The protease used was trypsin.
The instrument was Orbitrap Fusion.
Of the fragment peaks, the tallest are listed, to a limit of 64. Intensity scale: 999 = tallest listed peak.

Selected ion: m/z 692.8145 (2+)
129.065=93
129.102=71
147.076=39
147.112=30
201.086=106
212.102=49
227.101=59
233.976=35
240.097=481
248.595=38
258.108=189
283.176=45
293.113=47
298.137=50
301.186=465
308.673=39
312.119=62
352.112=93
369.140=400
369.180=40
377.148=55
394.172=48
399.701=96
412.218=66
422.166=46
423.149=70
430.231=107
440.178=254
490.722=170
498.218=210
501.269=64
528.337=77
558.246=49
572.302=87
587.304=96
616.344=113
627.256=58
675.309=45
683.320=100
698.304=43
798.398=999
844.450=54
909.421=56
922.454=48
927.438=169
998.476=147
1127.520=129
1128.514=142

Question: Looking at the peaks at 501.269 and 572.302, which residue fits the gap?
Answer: Measured gap 71.033 versus residue mass 71.037: a match to alanine (A).

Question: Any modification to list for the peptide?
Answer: Modifications to report: none.

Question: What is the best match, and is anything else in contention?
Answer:
- EQEAEPEAAEPGK (very strong)

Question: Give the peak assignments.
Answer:
129.10: y1-H2O
147.11: y1
201.09: internal EA
227.10: internal EP
240.10: b2-H2O
258.11: b2
283.18: y3-H2O
298.14: internal AEP
301.19: y3
369.14: b3-H2O
399.70: y8 2+
412.22: y4-H2O
430.23: y4
440.18: b4-H2O
498.22: internal PEAAE
501.27: y5
572.30: y6
798.40: y8
909.42: y9-H2O
927.44: y9
998.48: y10
1127.52: y11
1128.51: y11 iso1

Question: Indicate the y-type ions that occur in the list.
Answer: y1, y3, y4, y5, y6, y8, y9, y10 and y11.

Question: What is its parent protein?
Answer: NDP-sugar pyrophosphorylase family protein (ABID13_005167, A0AA41FHK1, Enterocloster citroniae), residues 226 to 238.